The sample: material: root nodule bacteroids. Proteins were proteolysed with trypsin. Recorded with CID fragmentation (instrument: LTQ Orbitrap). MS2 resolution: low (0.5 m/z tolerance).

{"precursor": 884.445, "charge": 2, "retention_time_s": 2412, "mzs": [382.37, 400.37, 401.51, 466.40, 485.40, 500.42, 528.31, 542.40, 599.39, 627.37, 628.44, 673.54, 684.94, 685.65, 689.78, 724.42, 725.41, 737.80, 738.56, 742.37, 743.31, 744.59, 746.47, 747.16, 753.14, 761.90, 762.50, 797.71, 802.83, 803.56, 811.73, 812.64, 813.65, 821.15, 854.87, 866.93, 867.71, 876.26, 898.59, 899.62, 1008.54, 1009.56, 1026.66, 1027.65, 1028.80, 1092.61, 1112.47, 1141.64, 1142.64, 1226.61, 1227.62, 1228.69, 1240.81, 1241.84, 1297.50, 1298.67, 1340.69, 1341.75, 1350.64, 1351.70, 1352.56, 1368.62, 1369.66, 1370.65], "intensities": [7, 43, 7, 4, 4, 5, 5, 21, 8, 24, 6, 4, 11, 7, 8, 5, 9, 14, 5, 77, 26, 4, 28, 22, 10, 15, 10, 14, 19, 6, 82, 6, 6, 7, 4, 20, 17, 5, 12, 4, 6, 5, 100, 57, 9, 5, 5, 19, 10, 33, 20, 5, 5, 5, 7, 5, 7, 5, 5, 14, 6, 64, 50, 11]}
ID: FENHVDGGVRDAAPGVK
Match probability: 99%
Close rivals: none found
Backbone bonds with an ion: 11 of 16; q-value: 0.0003; Protein match: Phosphoenolpyruvate carboxykinase (ATP) (pckA, A0A8G2MRD4); Protein's organism: Rhizobium leguminosarum; Order not shown by the fragments: F1-E2, N3-H4, G8-V9, R10-D11, P14-G15
Fragment assignments:
* 1026.66 = y(11)+
* 811.73 = b(16)++
* 742.37 = b(6)+
* 1368.62 = b(13)+
* 1027.65 = y(11)+ isotope
* 1369.66 = b(13)+ isotope
* 400.37 = y(4)+
* 1226.61 = b(11)+
* 746.47 = y(15)++
* 743.31 = b(6)+ isotope
* 627.37 = b(5)+
* 542.40 = y(6)+
* 1227.62 = b(11)+ isotope
* 1141.64 = y(12)+
* 761.90 = b(15)++
* 1351.70 = b(13)-NH3+
* 684.94 = b(13)++
* 1142.64 = y(12)+ isotope
* 725.41 = b(6)-NH3+
* 599.39 = a(5)+
* 1297.50 = b(12)+
* 1340.69 = a(13)+
* 401.51 = y(4)+ isotope
* 382.37 = y(4)-H2O+
* 813.65 = y(8)+
* 1352.56 = b(13)-NH3+ isotope
* 628.44 = b(5)+ isotope
* 1008.54 = y(11)-H2O+
* 1350.64 = b(13)-H2O+
* 724.42 = b(6)-H2O+
* 1298.67 = b(12)+ isotope
* 500.42 = a(4)+
* 1240.81 = y(13)+
* 528.31 = b(4)+
* 485.40 = y(10)++